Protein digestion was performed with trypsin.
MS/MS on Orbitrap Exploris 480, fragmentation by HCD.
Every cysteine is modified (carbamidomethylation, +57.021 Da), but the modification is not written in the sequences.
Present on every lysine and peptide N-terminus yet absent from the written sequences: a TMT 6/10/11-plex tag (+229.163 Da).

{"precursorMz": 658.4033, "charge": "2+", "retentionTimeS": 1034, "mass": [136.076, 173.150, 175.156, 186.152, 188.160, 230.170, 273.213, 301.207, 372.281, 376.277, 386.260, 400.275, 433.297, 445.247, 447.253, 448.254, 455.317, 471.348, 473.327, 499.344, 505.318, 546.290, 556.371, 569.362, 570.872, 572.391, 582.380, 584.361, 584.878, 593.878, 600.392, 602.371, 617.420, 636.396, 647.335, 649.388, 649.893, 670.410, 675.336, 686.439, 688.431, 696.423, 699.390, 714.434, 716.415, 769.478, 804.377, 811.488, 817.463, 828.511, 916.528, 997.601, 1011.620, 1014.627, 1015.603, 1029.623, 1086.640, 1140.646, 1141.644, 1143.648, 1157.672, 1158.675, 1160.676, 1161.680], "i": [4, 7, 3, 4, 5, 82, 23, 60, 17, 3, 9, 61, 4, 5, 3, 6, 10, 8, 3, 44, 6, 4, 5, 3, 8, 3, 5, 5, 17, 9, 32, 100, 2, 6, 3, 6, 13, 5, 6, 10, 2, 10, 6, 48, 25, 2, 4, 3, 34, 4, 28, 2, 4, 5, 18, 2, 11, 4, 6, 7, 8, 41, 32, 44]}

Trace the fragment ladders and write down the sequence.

For the precursor at m/z 658.4033 in charge state 2+, the neutral mass is 1314.792 Da.

y ladder, read from the C-terminal end, beginning with water plus a proton (19.018):
y2 505.318: +486.300 = a gap that may be E + K(+229.16) (this step gives no order)
y3 602.371: +97.053 = P
y4 716.415: +114.044 = N
y5 817.463: +101.048 = T
y6 916.528: +99.065 = V
y7 1015.603: +99.075 = V
Difference between MH+ and the last y ion: 300.20 = A with the terminal +229.16

In the b series, reading runs from the N-terminus and begins at a proton (1.007):
b1 301.207: +300.200 = A with the terminal +229.16
b2 400.275: +99.068 = V
b3 499.344: +99.069 = V
b4 600.392: +101.048 = T
b5 714.434: +114.042 = N
b6 811.488: +97.054 = P
From the last b ion to the whole peptide (MH+ - H2O): 486.30 = a gap that may be E + K(+229.16) (this step gives no order)

Sequence with mass gaps: AVVTNP{486.300}.

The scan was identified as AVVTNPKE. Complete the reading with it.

486.300 = K(+229.16)E (calculated 486.300)
The peptide's calculated mass is 1314.791 Da.

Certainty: secure, 99%
Peak annotations:
mz,ion
230.170,tag ion
273.213,a1
301.207,b1
372.281,a2
400.275,b2
455.317,int(PK)
471.348,a3
499.344,b3
505.318,y2
569.362,int(NPK)
582.380,b4-H2O
584.361,y3-H2O
584.878,b7^2
600.392,b4
602.371,y3
649.893,prec-NH3^2
670.410,int(TNPK)
686.439,a5
696.423,b5-H2O
699.390,y4-NH3
714.434,b5
716.415,y4
811.488,b6
817.463,y5
916.528,y6
1015.603,y7